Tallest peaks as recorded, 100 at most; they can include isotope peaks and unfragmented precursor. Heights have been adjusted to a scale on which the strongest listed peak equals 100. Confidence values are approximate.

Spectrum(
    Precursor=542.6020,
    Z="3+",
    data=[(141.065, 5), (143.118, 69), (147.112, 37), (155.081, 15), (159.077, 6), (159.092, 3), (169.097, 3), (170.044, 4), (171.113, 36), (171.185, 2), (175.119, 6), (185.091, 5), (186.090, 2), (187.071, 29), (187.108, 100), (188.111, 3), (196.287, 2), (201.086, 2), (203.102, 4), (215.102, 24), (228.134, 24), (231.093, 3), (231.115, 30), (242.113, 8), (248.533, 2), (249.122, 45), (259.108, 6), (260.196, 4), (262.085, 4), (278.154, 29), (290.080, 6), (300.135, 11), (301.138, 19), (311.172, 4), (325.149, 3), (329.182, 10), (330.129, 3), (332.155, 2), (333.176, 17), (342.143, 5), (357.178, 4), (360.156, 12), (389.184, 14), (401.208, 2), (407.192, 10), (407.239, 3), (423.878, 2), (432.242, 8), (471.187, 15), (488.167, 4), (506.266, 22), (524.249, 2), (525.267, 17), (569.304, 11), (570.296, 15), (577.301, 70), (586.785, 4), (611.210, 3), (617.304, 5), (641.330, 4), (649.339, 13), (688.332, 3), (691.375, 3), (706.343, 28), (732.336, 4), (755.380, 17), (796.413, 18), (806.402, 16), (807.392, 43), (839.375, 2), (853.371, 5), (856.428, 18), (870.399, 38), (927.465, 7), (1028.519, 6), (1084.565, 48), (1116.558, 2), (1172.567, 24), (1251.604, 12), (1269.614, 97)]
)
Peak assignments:
147.112: y1
333.176: y3
432.242: y4
569.304: y5
755.380: y6
856.428: y7
927.465: y8
1028.519: y9
1172.567: y11
586.785: y11 2+
1269.614: y12
171.113: b2
228.134: b3
357.178: b4
1251.604: y12-H2O
143.118: a2
329.182: a4
242.113: int. PGS
159.092: immonium W
Top hit: GLGEPGSTATWHVGEK
Probability: 99%
Elemental formula: C71H108N20O24 | Error: -0.2 ppm | Explained intensity: 34% | Bonds covered: 12 of 15 | Neutral mass: 1624.784 Da

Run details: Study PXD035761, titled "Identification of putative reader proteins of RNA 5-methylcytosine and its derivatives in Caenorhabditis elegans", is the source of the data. Organism of origin: Caenorhabditis elegans. Recorded for this sample: material: whole worm lysate, RNA bait pulldown; time: gravid adult; medium: NGM plates with E. coli HB101. The proteins had been digested by trypsin. The data come from Q Exactive. Processing: isotope clusters collapsed and converted to charge 1; other peaks left as measured.